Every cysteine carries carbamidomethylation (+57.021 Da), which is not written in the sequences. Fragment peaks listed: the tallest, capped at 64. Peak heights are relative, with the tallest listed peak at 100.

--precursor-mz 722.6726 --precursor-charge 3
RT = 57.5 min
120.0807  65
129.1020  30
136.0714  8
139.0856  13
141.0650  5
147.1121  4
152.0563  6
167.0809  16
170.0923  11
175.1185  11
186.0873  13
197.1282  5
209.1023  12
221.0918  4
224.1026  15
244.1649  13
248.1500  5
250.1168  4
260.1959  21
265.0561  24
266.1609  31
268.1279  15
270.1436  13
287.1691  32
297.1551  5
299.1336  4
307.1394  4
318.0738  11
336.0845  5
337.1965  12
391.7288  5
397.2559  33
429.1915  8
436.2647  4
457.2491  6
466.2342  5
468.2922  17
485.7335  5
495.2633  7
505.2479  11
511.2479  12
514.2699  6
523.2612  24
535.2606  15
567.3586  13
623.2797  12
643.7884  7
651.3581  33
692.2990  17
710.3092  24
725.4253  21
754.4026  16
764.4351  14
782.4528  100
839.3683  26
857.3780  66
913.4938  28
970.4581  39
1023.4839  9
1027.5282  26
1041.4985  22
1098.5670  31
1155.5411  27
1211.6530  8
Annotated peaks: y2 +KI at 260.1959, y3 +H at 397.2559, y4 +A at 468.2922, y5 +V at 567.3586, y7 +GT at 725.4253, y8 +G at 782.4528, y8++ at 391.7288, y9 +M at 913.4938, y9++ at 457.2491, y10 +N at 1027.5282, y10++ at 514.2699, y11 +A at 1098.5670, y12 +L at 1211.6530, b2 +S[Phospho]P at 265.0561, y8-H2O at 764.4351, b2-H3PO4 at 167.0809, b3-H3PO4 at 268.1279, b7-H3PO4 at 623.2797, b8-H3PO4 at 710.3092, b9-H3PO4 at 857.3780, b10-H3PO4 at 970.4581, b11-H3PO4 at 1041.4985, b12-H3PO4 at 1155.5411, internal AN at 186.0873, internal AH at 209.1023, internal HK at 266.1609, internal PSN at 299.1336, internal AHK at 337.1965, internal VAHK at 436.2647, imm F at 120.0807
Interpretation: S[Phospho]PTGPSNSFLANMGGTVAHKI (98%)
Calculated mass: 2164.9977 Da
Matched intensity: 64%
Backbone bonds with an ion: 11 of 20
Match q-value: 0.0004
Protein: Splicing factor 45 (RBM17, Q96I25)
Residues: 222-242
Protein's organism: Homo sapiens
Measured neutral mass: 2164.996 Da
Cleavage: one end was not made by the enzyme

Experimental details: The sample is from Homo sapiens. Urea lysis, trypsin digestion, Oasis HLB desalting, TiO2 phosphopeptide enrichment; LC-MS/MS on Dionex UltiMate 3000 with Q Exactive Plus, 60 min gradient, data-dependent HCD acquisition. Experimental condition: material: cancer cell line. The protease used was trypsin. The mass spectrometer was Q Exactive Plus.